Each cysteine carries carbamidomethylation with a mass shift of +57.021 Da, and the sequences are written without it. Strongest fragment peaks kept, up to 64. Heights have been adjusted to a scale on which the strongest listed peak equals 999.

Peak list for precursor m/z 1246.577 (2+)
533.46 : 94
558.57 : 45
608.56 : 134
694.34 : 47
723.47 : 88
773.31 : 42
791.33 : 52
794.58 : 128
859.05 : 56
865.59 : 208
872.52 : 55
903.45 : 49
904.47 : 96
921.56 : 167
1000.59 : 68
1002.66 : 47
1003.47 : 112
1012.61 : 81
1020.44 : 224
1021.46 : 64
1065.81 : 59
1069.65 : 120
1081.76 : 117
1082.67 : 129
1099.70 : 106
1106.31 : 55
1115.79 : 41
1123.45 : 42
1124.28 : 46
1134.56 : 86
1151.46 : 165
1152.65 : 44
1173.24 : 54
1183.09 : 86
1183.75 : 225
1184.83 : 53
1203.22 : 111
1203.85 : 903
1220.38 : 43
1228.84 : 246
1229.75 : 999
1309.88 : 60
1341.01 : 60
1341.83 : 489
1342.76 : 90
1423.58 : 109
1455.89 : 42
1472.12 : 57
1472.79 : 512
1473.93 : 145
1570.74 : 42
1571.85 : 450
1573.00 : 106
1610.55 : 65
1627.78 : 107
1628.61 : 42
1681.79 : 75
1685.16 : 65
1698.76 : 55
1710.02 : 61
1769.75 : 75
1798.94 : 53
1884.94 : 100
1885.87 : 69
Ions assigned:
y6: 608.56
y7 +D: 723.47
y8 +A: 794.58
y9 +A: 865.59
y10 +F: 1012.61
y11 +G: 1069.65
y12 +N: 1183.75
y14 +SA: 1341.83
y15 +M: 1472.79
y16 +V: 1571.85
y17 +I: 1685.16
y18 +N: 1798.94
b6: 694.34
b8 +NI: 921.56
b9 +V: 1020.44
b10 +M: 1151.46
b12 +SA: 1309.88
b13 +N: 1423.58
b15 +GF: 1627.78
b16 +A: 1698.76
b17 +A: 1769.75
b18 +D: 1884.94
y5-H2O: 533.46
y15-NH3: 1455.89
b7-NH3: 791.33
b8-H2O: 903.45
b8-NH3: 904.47
b9-H2O: 1002.66
b9-NH3: 1003.47
b10-NH3: 1134.56
b16-NH3: 1681.79
b9 M+1: 1021.46
b10 M+1: 1152.65
y12 M+1: 1184.83
y14 M+1: 1342.76
y15 M+1: 1473.93
y16 M+1: 1573.00
b15 M+1: 1628.61
b18 M+1: 1885.87
Peptide candidates: {"VFDCGDNIVMSANGFAADGDALVK[Label:13C(6)]": "99%"}
Modified residues: a heavy SILAC label on K24; Calculated monoisotopic mass: 2491.1455 Da; Intensity explained: 58%; Backbone bonds with an ion: 12 of 23; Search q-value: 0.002; From protein: Proteasome subunit beta type-6 (PRE7, P23724); Species: Saccharomyces cerevisiae; Neutral mass: 2491.139 Da

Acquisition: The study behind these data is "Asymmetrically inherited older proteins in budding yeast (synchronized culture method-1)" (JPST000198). The material is from Saccharomyces cerevisiae. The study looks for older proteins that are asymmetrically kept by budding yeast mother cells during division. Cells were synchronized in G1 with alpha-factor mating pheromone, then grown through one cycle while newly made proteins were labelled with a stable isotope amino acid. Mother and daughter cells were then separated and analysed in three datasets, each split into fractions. Experimental condition: material: daughter cells; treatment: alpha-factor synchronization; time: one cell cycle after G1 release; fraction: fraction 1. The proteins were cleaved with trypsin. The peptides were measured on LTQ Orbitrap. Low-resolution MS/MS; allow 0.5 m/z on fragment masses.